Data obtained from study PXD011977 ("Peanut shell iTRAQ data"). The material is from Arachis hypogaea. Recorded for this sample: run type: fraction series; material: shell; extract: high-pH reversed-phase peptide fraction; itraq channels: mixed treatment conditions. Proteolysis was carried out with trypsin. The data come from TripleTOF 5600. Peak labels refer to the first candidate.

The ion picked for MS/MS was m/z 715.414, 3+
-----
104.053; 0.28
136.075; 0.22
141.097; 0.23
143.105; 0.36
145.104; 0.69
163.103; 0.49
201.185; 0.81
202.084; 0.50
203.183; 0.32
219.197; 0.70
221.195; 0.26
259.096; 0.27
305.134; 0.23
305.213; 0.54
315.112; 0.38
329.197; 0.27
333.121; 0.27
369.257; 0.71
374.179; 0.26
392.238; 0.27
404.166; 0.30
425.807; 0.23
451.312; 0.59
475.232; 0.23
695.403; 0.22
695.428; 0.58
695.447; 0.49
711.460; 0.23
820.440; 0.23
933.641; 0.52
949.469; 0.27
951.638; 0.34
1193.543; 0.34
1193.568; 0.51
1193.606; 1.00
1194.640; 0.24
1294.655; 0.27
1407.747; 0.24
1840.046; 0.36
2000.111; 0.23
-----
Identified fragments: 329.197 (y3 +GPR) | 820.440 (y7) | 949.469 (y8 +E) | 1193.606 (y10 +PF) | 1294.655 (y11 +T) | 1407.747 (y12 +L) | 369.257 (b1++ +[+304.2054]-K[+304.2054]) | 425.807 (b2++ +L) | 951.638 (b3 +T) | 475.232 (y4-NH3) | 933.641 (b3-H2O) | 136.075 (imm. Y) | 305.213 (tag ion)
First choice: [+304.2054]-K[+304.2054]LTPFEVTQYGPR, probability 0.99
Chemical formula: C85[13C]14H158N24[15N]2O26
Theoretical neutral mass: 2143.2251 Da
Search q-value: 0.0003
Source protein: Tocopherol cyclase (Ahy_A10g048154, A0A445B4E1)
Residues: 282-294
Precursor neutral mass: 2143.220 Da
Residues whose order the peaks leave open: P4-F5, V7-Y10, G11-R13